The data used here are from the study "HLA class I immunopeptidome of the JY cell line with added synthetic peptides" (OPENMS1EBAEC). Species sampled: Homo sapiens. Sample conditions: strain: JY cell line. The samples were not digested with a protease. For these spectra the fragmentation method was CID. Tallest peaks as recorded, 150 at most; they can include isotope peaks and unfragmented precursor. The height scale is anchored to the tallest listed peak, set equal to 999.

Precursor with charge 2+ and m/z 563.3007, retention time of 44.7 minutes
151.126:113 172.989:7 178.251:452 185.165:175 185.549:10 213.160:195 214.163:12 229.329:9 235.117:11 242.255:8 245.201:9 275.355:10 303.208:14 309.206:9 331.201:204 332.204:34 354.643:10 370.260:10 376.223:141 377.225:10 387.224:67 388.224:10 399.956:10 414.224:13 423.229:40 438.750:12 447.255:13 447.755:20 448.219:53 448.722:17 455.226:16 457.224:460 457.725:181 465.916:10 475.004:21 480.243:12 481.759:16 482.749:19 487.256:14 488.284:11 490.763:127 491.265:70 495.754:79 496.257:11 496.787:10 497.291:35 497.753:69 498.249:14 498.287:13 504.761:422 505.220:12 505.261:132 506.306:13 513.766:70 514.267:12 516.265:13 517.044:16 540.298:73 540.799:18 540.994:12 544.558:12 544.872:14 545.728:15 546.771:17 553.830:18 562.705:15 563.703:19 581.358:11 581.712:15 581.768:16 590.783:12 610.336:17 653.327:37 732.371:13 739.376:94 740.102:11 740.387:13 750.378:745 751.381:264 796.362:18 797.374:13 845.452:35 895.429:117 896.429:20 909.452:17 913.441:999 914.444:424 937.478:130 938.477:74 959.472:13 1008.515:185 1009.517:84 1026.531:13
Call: VLYPHEPTAV (secure)
Chemical formula: C53H80N12O15
Calculated monoisotopic mass: 1124.5866 Da
Intensity explained: 74%
Backbone bonds with an ion: 8 of 9
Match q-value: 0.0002
Source protein: Protein downstream neighbor of Son (DONSON, Q9NYP3)
Species: Homo sapiens
Observed mass: 1124.587 Da
Residues the ladder does not order: P7-T8
Peak assignments: 387.224 (y4), 516.265 (y5), 653.327 (y6), 750.378 (y7), 913.441 (y8), 457.224 (y8 2+), 1026.531 (y9), 513.766 (y9 2+), 213.160 (b2), 376.223 (b3), 610.336 (b5), 739.376 (b6), 937.478 (b8), 1008.515 (b9), 504.761 (b9 2+), 732.371 (y7-H2O), 895.429 (y8-H2O), 448.219 (y8-H2O 2+), 495.754 (b9-H2O 2+), 185.165 (a2), 235.117 (PH internal), 214.163 (b2 isotope), 377.225 (b3 isotope), 388.224 (y4 isotope), 448.722 (y8-H2O 2+ isotope), 457.725 (y8 2+ isotope), 496.257 (b9-H2O 2+ isotope), 505.261 (b9 2+ isotope), 514.267 (y9 2+ isotope), 751.381 (y7 isotope), 896.429 (y8-H2O isotope), 914.444 (y8 isotope), 938.477 (b8 isotope), 1009.517 (b9 isotope)